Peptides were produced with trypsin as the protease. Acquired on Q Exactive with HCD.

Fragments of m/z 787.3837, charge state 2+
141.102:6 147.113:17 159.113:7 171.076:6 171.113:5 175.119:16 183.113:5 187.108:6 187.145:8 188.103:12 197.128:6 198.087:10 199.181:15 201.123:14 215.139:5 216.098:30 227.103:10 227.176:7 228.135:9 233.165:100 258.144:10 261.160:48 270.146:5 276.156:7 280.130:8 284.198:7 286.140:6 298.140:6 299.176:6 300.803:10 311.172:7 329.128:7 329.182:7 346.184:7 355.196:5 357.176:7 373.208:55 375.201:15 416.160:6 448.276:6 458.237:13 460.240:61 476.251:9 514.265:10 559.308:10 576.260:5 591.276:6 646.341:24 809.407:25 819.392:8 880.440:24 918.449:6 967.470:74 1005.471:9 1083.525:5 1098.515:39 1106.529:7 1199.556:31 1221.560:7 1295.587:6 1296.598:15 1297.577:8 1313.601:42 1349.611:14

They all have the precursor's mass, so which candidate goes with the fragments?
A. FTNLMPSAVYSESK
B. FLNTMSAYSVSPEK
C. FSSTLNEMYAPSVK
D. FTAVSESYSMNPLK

Answer: B
Matched b and y ions by option: 4 for A, 15 for B, 1 for C and 1 for D.

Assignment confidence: very strong, 99%
Fragment annotation: 147.113: y(1) | 159.113: SV-CO internal | 187.108: SV internal | 188.103: NT-CO internal | 198.087: NT-H2O internal | 216.098: NT internal | 227.103: PE internal | 228.135: LN internal | 233.165: a(2) | 258.144: y(2)-H2O | 261.160: b(2) | 276.156: y(2) | 311.172: LNT-H2O internal | 329.182: LNT internal | 355.196: y(3)-H2O | 373.208: y(3) | 375.201: b(3) | 458.237: b(4)-H2O | 460.240: y(4) | 476.251: b(4) | 559.308: y(5) | 591.276: y(11)-H2O++ | 646.341: y(6) | 809.407: y(7) | 880.440: y(8) | 967.470: y(9) | 1098.515: y(10) | 1199.556: y(11) | 1295.587: y(12)-H2O | 1313.601: y(12)